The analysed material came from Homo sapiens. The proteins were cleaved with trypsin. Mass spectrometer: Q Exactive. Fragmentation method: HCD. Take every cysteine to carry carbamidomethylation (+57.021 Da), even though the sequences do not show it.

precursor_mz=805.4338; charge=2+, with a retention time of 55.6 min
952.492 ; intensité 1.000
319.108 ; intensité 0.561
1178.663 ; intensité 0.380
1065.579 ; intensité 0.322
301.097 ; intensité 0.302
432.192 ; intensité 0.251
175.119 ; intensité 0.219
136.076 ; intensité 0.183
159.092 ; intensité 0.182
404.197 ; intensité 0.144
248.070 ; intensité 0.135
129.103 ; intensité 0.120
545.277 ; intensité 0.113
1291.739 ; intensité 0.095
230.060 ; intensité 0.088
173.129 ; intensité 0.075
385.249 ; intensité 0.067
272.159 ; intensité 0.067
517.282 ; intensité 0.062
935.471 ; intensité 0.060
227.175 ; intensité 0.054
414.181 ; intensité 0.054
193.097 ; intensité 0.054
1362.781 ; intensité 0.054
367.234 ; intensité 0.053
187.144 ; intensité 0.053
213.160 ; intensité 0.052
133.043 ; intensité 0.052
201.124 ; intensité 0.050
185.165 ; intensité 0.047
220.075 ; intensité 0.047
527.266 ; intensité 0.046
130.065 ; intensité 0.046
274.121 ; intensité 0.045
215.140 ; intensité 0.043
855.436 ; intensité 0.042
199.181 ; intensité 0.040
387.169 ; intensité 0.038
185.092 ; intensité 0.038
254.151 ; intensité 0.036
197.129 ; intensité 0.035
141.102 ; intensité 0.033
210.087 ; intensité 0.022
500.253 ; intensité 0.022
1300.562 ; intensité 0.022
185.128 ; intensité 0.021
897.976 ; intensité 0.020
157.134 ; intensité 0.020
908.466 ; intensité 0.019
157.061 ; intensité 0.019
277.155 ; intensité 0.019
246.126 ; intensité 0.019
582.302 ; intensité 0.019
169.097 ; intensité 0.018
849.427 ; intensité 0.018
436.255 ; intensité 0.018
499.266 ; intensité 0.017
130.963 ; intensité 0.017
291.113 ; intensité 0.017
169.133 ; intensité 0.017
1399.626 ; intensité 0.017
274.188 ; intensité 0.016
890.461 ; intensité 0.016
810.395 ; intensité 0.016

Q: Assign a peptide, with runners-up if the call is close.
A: CSAILLPTTAYMLR (secure)

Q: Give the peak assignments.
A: 133.043 (a1); 136.076 (immonium Y); 157.134 (internal AI-CO); 175.119 (y1); 185.128 (internal AI); 199.181 (internal IL-CO); 220.075 (a2); 227.175 (internal IL); 230.060 (b2-H2O); 248.070 (b2); 254.151 (internal SAI-H2O); 272.159 (internal SAI); 291.113 (a3); 301.097 (b3-H2O); 319.108 (b3); 404.197 (a4); 414.181 (b4-H2O); 432.192 (b4); 517.282 (a5); 527.266 (b5-H2O); 545.277 (b5); 582.302 (y4); 855.436 (y7); 935.471 (y8-NH3); 952.492 (y8); 1065.579 (y9); 1178.663 (y10); 1291.739 (y11); 1362.781 (y12)

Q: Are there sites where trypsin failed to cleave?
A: None.

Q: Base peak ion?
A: The ion at m/z 952.492 is y8, corresponding to the last 8 residues (PTTAYMLR), charge 1+.